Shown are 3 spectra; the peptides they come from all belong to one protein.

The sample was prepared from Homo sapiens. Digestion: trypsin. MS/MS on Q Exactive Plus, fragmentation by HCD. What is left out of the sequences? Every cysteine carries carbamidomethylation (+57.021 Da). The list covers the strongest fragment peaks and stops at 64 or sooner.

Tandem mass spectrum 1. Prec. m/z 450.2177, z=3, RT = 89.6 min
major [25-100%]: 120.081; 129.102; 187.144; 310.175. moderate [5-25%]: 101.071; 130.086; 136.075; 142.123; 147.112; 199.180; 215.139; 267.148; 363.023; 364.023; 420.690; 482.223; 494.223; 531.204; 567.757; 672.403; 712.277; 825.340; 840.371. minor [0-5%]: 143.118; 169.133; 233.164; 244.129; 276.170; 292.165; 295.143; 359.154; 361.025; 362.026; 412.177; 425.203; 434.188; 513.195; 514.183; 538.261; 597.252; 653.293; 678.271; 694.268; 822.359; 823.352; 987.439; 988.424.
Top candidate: TIFFKDDGN[+0.9840]YK [confident, 99%]
Ions assigned: 120.081 F immonium; 129.102 y1-H2O; 130.086 y1-NH3; 136.075 Y immonium; 147.112 y1; 187.144 a2; 215.139 b2; 244.129 internal KD; 267.148 internal FF-CO; 276.170 internal FK; 292.165 y2-H2O; 295.143 internal FF; 310.175 y2; 359.154 internal KDD; 412.177 y7-NH3++; 420.690 y7++; 425.203 y3; 482.223 y4; 494.223 y8++; 538.261 internal FFKD; 567.757 y9++; 597.252 y5; 694.268 y6-H2O; 712.277 y6; 822.359 y7-H2O; 823.352 y7-NH3; 840.371 y7; 987.439 y8

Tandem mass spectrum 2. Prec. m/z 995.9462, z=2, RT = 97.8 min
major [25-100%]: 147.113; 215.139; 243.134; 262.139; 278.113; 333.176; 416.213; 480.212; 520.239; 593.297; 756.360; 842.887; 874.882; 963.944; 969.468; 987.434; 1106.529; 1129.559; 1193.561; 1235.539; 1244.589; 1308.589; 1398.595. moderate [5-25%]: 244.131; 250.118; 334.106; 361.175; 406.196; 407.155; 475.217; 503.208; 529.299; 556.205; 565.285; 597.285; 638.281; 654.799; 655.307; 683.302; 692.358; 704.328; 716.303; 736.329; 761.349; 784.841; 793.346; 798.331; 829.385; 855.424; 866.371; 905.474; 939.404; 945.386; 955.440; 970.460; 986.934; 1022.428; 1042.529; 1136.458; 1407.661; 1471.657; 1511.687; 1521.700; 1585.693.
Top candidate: LEYNYN[+0.9840]SHNVYIM[+15.9949]ADK [confident, 99%]
Ions assigned: 147.113 y1; 215.139 a2; 243.134 b2; 244.131 y2-H2O; 250.118 internal YN-CO; 262.139 y2; 278.113 internal YN; 333.176 y3; 334.106 internal M[+15.9949]AD; 406.196 b3; 407.155 internal EYN; 416.213 y4-CH4SO; 480.212 y4; 503.208 b4-NH3; 520.239 b4; 529.299 y5-CH4SO; 556.205 internal YNYN[+0.9840]; 565.285 y10-CH4SO++; 593.297 y5; 597.285 y10++; 654.799 y11++; 655.307 a5; 683.302 b5; 692.358 y6-CH4SO; 704.328 y12-CH4SO++; 736.329 y12++; 756.360 y6; 761.349 y13-CH4SO++; 784.841 y13-NH3++; 793.346 y13++; 798.331 b6; 842.887 y14-CH4SO++; 855.424 y7; 866.371 y14-NH3++; 874.882 y14++; 905.474 y8-CH4SO; 939.404 y15++; 963.944 prec-CH4SO++; 969.468 y8; 986.934 prec-H2O++; 987.434 prec-NH3++; 1022.428 b8; 1042.529 y9-CH4SO; 1106.529 y9; 1129.559 y10-CH4SO; 1136.458 b9; 1193.561 y10; 1235.539 b10; 1244.589 y11-CH4SO; 1308.589 y11; 1398.595 b11; 1407.661 y12-CH4SO; 1471.657 y12; 1511.687 b12; 1521.700 y13-CH4SO; 1585.693 y13

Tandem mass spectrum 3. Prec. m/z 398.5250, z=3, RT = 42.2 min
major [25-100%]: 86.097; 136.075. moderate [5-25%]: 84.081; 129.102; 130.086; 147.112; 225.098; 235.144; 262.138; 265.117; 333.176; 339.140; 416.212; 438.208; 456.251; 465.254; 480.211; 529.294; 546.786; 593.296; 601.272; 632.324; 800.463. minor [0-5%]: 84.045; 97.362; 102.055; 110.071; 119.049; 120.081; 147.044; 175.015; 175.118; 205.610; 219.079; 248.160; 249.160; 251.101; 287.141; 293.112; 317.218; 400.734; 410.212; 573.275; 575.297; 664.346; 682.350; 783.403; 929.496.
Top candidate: SHNVYIM[+15.9949]ADK [confident, 99%]
Ions assigned: 84.081 K-NH3 immonium; 86.097 L/I immonium; 110.071 H immonium; 129.102 y1-H2O; 130.086 y1-NH3; 136.075 Y immonium; 147.112 y1; 219.079 internal M[+15.9949]A; 225.098 b2; 262.138 y2; 333.176 y3; 339.140 b3; 410.212 a4; 416.212 y4-CH4SO; 438.208 b4; 480.211 y4; 529.294 y5-CH4SO; 573.275 a5; 593.296 y5; 601.272 b5

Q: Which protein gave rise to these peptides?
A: Green fluorescent protein (GFP, P42212, Aequorea victoria).

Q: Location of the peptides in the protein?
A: TIFFKDDGNYK (97-107), LEYNYNSHNVYIMADK (141-156), SHNVYIMADK (147-156).

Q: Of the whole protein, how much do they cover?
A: 27 out of 238 residues (11%).